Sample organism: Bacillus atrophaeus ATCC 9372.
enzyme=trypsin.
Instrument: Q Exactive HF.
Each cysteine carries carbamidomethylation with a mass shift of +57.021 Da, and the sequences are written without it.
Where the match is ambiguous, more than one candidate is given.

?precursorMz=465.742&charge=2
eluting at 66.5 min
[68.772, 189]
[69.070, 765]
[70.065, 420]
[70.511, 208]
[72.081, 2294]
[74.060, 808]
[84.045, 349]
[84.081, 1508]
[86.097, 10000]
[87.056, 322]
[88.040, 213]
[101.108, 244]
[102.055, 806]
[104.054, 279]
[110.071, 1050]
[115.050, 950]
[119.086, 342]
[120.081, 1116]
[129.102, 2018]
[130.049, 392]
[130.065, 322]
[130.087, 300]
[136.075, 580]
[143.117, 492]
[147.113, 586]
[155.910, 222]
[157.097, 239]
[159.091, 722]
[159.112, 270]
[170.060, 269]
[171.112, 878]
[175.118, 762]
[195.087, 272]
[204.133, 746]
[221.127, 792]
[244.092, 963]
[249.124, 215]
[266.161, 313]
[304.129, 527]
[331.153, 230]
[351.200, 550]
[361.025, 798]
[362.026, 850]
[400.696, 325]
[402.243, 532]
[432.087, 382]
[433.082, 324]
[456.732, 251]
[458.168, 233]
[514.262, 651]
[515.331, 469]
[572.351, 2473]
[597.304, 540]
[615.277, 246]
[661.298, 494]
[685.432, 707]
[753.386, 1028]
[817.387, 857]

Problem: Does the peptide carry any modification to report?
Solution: Yes, the following: oxidation on M4.

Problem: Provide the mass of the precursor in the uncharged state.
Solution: Taking the proton mass 1.00728 off the m/z and then multiplying by 2 gives 929.469 Da.

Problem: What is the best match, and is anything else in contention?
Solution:
- IGVM(ox)YFGK (prob. 99%)

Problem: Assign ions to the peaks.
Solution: 147.11 y1 +K | 204.13 y2 +G | 351.20 y3 +F | 514.26 y4 +Y | 661.30 y5 +M(ox) | 331.15 y5^2+ | 817.39 y7 +GV | 171.11 b2 +IG | 129.10 y1-H2O | 130.09 y1-NH3 | 249.12 y4-NH3^2+ | 597.30 y5-CH4SO | 753.39 y7-CH4SO | 143.12 a2 | 456.73 precursor-H2O^2+ | 157.10 internal GV | 304.13 internal GVM(ox) | 72.08 Imm-V | 84.08 Imm-K-NH3 | 86.10 Imm-L/I | 101.11 Imm-K | 104.05 Imm-M | 120.08 Imm-F | 136.08 Imm-Y
Another precursor seems to contribute: GGELGINIR [z=2] - 115.05 b2 | 175.12 y1 | 244.09 b3 | 402.24 y3 | 515.33 y4 | 572.35 y5 | 685.43 y6